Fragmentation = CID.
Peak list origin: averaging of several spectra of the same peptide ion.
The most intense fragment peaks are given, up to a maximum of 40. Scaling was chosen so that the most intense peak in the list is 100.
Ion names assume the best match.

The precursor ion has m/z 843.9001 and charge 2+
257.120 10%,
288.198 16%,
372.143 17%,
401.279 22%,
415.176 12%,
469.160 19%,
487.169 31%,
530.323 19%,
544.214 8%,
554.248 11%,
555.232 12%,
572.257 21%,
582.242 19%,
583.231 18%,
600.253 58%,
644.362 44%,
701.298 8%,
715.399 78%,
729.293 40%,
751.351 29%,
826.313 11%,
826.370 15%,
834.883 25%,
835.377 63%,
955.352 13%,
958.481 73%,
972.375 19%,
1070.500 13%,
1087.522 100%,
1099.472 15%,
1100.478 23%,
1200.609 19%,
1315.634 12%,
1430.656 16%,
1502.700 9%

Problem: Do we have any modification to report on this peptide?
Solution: Nope.

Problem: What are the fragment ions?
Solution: b3 = 257.120, y2 = 288.198, b4 = 372.143, y3 = 401.279, internal ADDI = 415.176, b5-H2O = 469.160, b5 = 487.169, y4 = 530.323, a6 = 572.257, b6-H2O = 582.242, b6-NH3 = 583.231, b6 = 600.253, y5 = 644.362, a7 = 701.298, y6 = 715.399, b7 = 729.293, y13 2+ = 751.351, b8-NH3 = 826.313, parent-H2O 2+ = 834.883, parent-NH3 2+ = 835.377, b9-NH3 = 955.352, y8 = 958.481, b9 = 972.375, y9-NH3 = 1070.500, y9 = 1087.522, y10 = 1200.609, y11 = 1315.634, y12 = 1430.656

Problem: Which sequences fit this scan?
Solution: {"GQADDIENEANELIR": "confident, 99%"}

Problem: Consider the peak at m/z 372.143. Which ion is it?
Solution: m/z 372.143: b4, the first 4 residues (GQAD), charge 1+.

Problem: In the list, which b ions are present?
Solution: b3, b4, b5, b6, b7 and b9.

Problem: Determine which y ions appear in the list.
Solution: y2, y3, y4, y5, y6, y8, y9, y10, y11, y12 and y13.